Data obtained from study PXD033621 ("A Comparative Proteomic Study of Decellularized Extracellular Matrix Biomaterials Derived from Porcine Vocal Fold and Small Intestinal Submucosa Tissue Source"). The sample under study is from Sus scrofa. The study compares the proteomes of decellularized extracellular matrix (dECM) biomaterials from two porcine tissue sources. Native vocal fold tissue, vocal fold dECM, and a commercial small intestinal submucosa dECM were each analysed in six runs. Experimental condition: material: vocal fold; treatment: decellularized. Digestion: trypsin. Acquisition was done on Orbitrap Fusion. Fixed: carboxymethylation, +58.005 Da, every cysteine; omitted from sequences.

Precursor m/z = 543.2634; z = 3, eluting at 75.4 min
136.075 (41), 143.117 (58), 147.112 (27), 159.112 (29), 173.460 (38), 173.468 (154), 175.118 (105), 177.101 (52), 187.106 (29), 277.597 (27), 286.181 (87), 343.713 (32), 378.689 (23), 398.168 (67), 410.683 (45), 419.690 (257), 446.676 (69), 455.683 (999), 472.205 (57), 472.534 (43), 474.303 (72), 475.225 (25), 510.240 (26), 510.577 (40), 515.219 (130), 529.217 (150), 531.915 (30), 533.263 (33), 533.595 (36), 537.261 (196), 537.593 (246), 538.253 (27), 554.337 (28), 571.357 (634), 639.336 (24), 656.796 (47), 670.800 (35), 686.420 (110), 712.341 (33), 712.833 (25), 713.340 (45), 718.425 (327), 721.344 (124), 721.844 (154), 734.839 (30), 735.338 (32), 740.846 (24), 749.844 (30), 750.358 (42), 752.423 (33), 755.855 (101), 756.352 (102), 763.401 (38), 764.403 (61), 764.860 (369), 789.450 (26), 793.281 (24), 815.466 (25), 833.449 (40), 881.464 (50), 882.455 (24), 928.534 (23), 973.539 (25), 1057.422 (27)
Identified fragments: 175.12 is y1 +R, 474.30 is y4 +SVL, 571.36 is y5 +P, 286.18 is y5++, 718.43 is y6 +F, 721.34 is y12++, 764.86 is y13++ +S, 510.24 is y13+++, 187.11 is b2 +VS, 1057.42 is b9, 554.34 is y5-NH3, 712.34 is y12-H2O++, 712.83 is y12-NH3++, 755.86 is y13-H2O++, 756.35 is y13-NH3++, 159.11 is a2, 537.26 is p-H2O+++, 537.59 is p-NH3+++, 510.58 is y13+++ 13C, 721.84 is y12++ 13C
Candidate sequences:
- VSSQNIQDFPSVLR with a calcium ion in place of two protons (+37.947 Da) (unlocalised) [0.40]
Measured neutral mass: 1626.768 Da